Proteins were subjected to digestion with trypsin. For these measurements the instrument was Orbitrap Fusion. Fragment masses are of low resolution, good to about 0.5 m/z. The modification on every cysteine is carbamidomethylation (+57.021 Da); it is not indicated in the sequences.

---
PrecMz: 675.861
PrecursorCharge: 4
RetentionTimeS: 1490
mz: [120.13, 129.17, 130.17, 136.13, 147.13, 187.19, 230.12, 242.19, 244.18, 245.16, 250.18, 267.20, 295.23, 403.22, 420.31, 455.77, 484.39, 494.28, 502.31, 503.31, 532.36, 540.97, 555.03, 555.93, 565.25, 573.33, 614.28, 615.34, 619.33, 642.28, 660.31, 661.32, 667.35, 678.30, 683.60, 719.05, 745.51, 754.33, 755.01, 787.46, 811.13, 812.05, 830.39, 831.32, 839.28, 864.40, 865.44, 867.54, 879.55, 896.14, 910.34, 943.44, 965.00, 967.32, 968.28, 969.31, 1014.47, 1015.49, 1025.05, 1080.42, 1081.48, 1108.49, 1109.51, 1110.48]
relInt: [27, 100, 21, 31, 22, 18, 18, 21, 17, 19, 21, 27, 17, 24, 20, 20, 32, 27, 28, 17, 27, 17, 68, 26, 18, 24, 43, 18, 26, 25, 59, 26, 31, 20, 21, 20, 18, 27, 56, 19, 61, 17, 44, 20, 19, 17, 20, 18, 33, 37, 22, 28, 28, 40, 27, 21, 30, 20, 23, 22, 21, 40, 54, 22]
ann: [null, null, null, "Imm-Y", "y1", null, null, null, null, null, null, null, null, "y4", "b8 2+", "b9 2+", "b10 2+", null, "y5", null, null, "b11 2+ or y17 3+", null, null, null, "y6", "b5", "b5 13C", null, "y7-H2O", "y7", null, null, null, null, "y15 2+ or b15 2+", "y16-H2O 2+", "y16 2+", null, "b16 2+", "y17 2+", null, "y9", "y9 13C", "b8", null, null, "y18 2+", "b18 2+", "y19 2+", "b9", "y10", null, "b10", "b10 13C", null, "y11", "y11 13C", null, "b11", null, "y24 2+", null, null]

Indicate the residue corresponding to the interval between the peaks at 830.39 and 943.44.
The residue matching the gap of 113.05 is leucine or isoleucine (L/I), residue mass 113.08.

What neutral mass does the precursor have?
Neutral mass: 2699.415 Da; formula: (m/z − 1.00728) × 4.

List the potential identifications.
NYAHQPGAAGLIAGDHLALGLSAVNAAK (99%)

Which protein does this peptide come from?
Zinc finger protein squeeze (sqz, Q9VDZ3, Drosophila melanogaster), residues 504 to 531.

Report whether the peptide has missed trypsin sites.
None present.